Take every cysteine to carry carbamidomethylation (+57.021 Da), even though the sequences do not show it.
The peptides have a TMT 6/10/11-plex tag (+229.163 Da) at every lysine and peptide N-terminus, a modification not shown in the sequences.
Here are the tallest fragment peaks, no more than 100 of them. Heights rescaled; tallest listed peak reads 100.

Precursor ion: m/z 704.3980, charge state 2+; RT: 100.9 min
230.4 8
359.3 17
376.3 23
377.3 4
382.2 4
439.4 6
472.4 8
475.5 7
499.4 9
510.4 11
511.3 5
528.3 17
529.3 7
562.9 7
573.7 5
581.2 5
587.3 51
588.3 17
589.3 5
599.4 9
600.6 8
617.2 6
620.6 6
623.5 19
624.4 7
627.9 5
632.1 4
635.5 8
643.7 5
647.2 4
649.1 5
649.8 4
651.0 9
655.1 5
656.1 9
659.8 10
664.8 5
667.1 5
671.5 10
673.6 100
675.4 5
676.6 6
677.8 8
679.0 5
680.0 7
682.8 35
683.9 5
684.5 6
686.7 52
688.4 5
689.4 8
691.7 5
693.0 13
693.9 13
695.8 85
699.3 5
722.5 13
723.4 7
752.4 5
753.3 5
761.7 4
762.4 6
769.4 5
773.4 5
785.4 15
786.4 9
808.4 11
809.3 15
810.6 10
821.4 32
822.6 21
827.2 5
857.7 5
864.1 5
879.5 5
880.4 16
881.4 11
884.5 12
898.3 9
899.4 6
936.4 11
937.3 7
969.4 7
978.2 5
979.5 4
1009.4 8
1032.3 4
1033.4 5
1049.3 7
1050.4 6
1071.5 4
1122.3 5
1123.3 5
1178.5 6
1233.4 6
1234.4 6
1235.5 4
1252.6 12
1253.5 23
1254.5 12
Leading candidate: EIDVSCVK
Chance of being right: 99%
Mods: only the fixed ones
Elemental formula: C55[13C]8H108N12[15N]2O19S
Monoisotopic mass: 1406.7845 Da
Error: -2.2 ppm
Share of listed intensity explained: 27%
Cleavages seen: 7 of 7
From protein: Ephrin type-B receptor 3 (EPHB3, P54753)
Species: Homo sapiens
Order not shown by the fragments: none
Fragment ions: 695.8 [precursor-H2O^2+], 587.3 [b3], 821.4 [y5], 376.3 [y1], 588.3 [b3 isotope], 359.3 [b1], 722.5 [y4], 936.4 [y6], 472.4 [b2], 635.5 [y3], 723.4 [y4 isotope], 475.5 [y2], 937.3 [y6 isotope], 773.4 [b5], 377.3 [y1 isotope]

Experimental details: Material from Homo sapiens was analysed. Sample details: extract: streptavidin enrichment of proximity-biotinylated plasma membrane proteins. Proteins were proteolysed with trypsin. How were the spectra acquired? On Orbitrap Fusion Lumos, using CID. Fragment tolerance: 0.5 m/z.